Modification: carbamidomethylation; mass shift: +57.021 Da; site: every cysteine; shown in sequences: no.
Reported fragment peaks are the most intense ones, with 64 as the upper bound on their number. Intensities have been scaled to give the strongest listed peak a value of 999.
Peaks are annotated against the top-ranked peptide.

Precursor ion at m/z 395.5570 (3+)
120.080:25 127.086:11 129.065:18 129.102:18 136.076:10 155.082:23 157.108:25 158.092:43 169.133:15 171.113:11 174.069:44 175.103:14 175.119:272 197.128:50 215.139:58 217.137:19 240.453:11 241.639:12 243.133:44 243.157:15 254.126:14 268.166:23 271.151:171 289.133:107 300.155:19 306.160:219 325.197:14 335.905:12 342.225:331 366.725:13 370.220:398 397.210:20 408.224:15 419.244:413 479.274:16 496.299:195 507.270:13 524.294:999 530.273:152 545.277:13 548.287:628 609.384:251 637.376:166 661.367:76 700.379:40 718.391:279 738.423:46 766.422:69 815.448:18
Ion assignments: 175.119: y1; 306.160: y2; 419.244: y3; 548.287: y4; 661.367: y5; 718.391: y6; 815.448: y7; 408.224: y7(2+); 271.151: b2; 370.220: b3; 524.294: b5; 637.376: b6; 766.422: b7; 157.108: y1-H2O; 158.092: y1-NH3; 289.133: y2-NH3; 530.273: y4-H2O; 700.379: y6-H2O; 254.126: b2-NH3; 507.270: b5-NH3; 243.157: a2; 342.225: a3; 496.299: a5; 609.384: a6; 738.423: a7; 127.086: PG-CO internal; 155.082: PG internal; 169.133: VP-CO internal; 171.113: GL internal; 197.128: VP internal; 215.139: LE-CO internal; 243.133: LE internal; 268.166: PGL internal; 300.155: GLE internal; 397.210: PGLE internal
Best match: RNVPGLEIMR
Reliability: very strong
Could also be: none found
Modified residues: none
Formula: C50H89N17O14S
Error: -0.3 ppm
Share of listed intensity explained: 96%
Bond coverage: 8 of 9
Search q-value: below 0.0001
From protein: Uncharacterized protein LOC113499552 (LOC113499552, A0A7E5W5V6)
Position in protein: 200-209
Observed mass: 1183.649 Da
Residues the ladder does not order: R1-N2

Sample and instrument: Species listed for the study: Spodoptera frugiperda and Trichoplusia ni. Conditions of this sample: strain: High Five; material: cells; extract: tryptic peptides, high pH reversed-phase prefractionated; method: MaxQuant Andromeda peak list, HCD FTMS. The protease used was trypsin. Note that fragments of known charge are reported as if singly charged.